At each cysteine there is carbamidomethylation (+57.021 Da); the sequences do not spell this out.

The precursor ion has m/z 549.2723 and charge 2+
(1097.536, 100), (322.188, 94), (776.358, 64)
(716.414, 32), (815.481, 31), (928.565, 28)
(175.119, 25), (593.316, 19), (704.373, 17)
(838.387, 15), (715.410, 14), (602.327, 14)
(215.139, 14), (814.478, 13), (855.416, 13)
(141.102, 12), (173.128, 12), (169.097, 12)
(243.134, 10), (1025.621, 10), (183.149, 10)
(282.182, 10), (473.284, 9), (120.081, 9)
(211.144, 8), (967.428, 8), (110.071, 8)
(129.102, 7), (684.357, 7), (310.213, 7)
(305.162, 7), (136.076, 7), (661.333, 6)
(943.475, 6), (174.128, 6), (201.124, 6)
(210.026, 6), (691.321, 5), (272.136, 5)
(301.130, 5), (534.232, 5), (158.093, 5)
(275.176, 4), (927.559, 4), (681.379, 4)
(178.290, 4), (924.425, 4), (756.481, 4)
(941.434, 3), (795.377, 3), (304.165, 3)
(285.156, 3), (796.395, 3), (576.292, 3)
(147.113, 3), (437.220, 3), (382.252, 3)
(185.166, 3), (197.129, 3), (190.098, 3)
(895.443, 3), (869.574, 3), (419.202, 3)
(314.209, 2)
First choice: LEFDRDFR
Assignment confidence: 0.99
Mods: none; Elemental formula: C49H72N14O15; Error: -0.1 ppm; Share of listed intensity explained: 52%; Bond coverage: 5 of 7; Observed mass: 1096.530 Da; Order taken from the database: L1-E2, F3-D4
Peak identities: 175.119 y1, 322.188 y2, 593.316 y4, 855.416 y6, 243.134 b2, 661.333 b5, 776.358 b6, 158.093 y1-NH3, 305.162 y2-NH3, 419.202 y3-H2O, 576.292 y4-NH3, 691.321 y5-NH3, 838.387 y6-NH3, 967.428 y7-NH3, 215.139 a2, 1097.536 prec, 534.232 int(FDRD), 120.081 imm. F

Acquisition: Species listed for the study: Homo sapiens and Mus musculus. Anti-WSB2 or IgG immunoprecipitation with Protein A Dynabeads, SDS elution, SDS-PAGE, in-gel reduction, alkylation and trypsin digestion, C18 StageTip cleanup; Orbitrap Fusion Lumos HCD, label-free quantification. Experimental condition: material: testis lysate; treatment: anti-WSB2 pull-down. Digestion: trypsin. Run on Orbitrap Fusion Lumos. Where isotope peaks gave a fragment's charge, it was converted to its singly charged m/z.